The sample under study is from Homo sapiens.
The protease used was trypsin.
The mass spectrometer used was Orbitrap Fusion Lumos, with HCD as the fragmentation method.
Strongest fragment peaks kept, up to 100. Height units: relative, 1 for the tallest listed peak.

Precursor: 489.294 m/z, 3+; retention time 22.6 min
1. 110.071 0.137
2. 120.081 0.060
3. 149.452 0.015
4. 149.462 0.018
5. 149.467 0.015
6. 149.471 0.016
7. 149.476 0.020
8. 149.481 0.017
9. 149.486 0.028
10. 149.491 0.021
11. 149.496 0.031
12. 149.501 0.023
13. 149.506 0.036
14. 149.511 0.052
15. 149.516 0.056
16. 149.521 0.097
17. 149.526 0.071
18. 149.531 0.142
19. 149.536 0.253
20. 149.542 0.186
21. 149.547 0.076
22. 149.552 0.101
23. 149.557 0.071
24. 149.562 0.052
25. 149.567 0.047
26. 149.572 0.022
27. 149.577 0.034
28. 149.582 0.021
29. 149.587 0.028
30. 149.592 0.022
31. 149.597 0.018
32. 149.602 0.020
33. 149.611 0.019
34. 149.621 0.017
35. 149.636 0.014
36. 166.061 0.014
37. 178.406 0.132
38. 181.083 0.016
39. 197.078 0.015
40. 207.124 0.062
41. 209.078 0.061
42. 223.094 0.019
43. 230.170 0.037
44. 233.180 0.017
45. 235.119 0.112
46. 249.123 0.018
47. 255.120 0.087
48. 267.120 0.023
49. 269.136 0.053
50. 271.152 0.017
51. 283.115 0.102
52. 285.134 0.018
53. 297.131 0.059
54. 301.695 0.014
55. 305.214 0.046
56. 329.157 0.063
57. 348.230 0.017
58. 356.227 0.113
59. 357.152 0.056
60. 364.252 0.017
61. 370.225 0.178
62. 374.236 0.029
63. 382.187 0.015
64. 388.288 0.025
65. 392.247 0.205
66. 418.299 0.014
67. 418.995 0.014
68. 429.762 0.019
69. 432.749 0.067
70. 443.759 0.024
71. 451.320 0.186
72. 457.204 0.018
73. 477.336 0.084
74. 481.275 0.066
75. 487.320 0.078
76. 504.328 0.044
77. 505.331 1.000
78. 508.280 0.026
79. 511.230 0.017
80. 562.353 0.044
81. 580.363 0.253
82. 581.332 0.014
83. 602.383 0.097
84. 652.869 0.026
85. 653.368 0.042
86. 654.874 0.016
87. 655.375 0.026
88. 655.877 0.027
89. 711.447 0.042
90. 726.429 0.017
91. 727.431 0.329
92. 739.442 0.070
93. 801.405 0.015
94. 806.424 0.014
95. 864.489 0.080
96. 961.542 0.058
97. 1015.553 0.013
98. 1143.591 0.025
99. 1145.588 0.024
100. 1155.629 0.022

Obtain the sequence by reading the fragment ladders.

At charge 3+, a precursor m/z of 489.294 gives a neutral mass of 1464.860 Da.

We read the y series from the C-terminus, starting from water plus a proton (19.018):
y1 451.320: +432.302 = K(+304.21)
y2 580.363: +129.043 = E
y3 727.431: +147.068 = F
y4 864.489: +137.058 = H
y5 961.542: +97.053 = P
Between the last y ion and the whole peptide (MH+): 504.33 = a gap that may be L/I + S, or T + V, after taking off the terminal +304.21 (this step gives no order)

Reading from the N-terminal end, the b series starts at a proton (1.007):
b1 392.247: +391.240 = S with the terminal +304.21
b2 505.331: +113.084 = L/I
b3 602.383: +97.052 = P
b4 739.442: +137.059 = H
b6 1015.553: +276.111 = a gap that may be E + F (this step gives no order)
What is left from the last b ion to MH+ less water: 432.30 = K(+304.21)

Peptide matched to the spectrum: (tmtpro)-SLPHFEK(tmtpro), computed mass 1464.859 Da. The mass differences alone cannot distinguish L from I.

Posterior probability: 99%
What each peak is: 110.071 imm. H | 120.081 imm. F | 207.124 int. PH-CO | 235.119 int. PH | 285.134 int. HF | 305.214 tag ion | 364.252 a1 | 370.225 b4^2+ | 382.187 int. PHF | 392.247 b1 | 432.749 y4^2+ | 443.759 b5^2+ | 451.320 y1 | 477.336 a2 | 481.275 y5^2+ | 487.320 b2-H2O | 505.331 b2 | 508.280 b6^2+ | 511.230 int. PHFE | 562.353 y2-H2O | 580.363 y2 | 602.383 b3 | 711.447 a4 | 727.431 y3 | 739.442 b4 | 864.489 y4 | 961.542 y5 | 1015.553 b6